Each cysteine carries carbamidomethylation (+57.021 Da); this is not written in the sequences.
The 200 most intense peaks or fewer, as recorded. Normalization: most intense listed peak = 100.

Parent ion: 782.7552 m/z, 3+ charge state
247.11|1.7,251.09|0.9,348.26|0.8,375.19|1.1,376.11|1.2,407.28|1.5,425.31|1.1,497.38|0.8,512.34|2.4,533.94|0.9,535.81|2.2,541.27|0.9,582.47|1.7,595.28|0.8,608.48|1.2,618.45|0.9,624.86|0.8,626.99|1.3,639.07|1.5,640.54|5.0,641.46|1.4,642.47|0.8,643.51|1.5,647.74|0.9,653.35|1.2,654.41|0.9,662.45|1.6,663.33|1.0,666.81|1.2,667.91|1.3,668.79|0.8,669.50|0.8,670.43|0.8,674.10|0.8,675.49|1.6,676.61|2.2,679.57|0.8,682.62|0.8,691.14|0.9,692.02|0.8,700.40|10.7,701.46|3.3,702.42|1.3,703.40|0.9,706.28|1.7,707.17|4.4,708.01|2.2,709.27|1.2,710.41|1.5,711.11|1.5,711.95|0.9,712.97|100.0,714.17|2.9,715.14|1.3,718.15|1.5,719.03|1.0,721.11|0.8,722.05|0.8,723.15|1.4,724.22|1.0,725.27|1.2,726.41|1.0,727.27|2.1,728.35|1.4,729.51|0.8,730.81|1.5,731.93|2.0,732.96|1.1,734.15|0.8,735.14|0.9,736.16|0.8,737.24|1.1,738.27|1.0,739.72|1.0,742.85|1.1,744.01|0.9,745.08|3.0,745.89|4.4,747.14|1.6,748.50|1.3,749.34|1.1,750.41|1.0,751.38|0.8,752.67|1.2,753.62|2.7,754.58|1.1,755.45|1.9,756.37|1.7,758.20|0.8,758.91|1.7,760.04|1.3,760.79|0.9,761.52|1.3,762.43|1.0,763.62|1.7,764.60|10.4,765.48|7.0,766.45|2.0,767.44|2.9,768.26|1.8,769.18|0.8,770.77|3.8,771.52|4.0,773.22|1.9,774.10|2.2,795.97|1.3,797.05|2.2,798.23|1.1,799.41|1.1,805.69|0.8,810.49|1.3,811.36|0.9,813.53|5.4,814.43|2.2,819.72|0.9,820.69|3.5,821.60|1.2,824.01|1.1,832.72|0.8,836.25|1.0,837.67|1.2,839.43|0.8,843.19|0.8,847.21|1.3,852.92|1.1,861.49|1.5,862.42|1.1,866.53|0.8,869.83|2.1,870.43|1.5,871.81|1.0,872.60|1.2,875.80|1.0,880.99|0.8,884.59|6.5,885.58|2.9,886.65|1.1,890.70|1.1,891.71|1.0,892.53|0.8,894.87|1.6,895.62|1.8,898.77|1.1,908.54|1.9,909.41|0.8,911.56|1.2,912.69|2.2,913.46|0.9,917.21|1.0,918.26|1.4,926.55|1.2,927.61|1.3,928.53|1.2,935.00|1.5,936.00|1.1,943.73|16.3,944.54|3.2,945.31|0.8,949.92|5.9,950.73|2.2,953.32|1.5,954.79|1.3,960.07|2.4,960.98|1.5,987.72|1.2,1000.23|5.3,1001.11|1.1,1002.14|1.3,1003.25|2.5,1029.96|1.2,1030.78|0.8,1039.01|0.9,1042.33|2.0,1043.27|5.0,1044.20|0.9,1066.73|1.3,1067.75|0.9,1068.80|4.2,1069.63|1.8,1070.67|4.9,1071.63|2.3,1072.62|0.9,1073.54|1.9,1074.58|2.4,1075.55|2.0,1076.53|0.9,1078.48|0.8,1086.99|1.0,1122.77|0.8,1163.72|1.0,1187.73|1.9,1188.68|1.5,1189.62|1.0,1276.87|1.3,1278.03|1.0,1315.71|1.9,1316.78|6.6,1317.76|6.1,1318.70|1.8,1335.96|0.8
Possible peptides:
  LPHIFVVENNLWAIGMSHLR (near certain, 99%)
Formula: C109H168N30O26S; Bonds covered: 9 of 19; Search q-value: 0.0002; Species: Chlamydomonas reinhardtii; Order not fixed by the main ion series: L1-P2, F5-V6, V7-L11, G15-M16, S17-R20
Marked peaks: [(512.34, "y4"), (700.40, "y6"), (701.46, "y6 isotope"), (712.97, "y18(3+)"), (731.93, "b12(2+)"), (767.44, "b13(2+)"), (813.53, "y7"), (814.43, "y7 isotope"), (820.69, "y14(2+)"), (884.59, "y8"), (885.58, "y8 isotope"), (943.73, "y16(2+)"), (1000.23, "y17(2+)"), (1068.80, "y18(2+)"), (1070.67, "y9"), (1071.63, "y9 isotope")]

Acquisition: Species sampled: Chlamydomonas reinhardtii. Recorded for this sample: run type: fraction series; strain: UTEX 2337 (cell wall-less); material: whole cells; extract: nuclear extract (CelLytic PN kit); method: size exclusion fractionation (BioSep-SEC-s4000), Orbitrap Fusion; fraction: 27. Proteolytic enzyme: trypsin. Fragment m/z values are accurate only to about 0.5.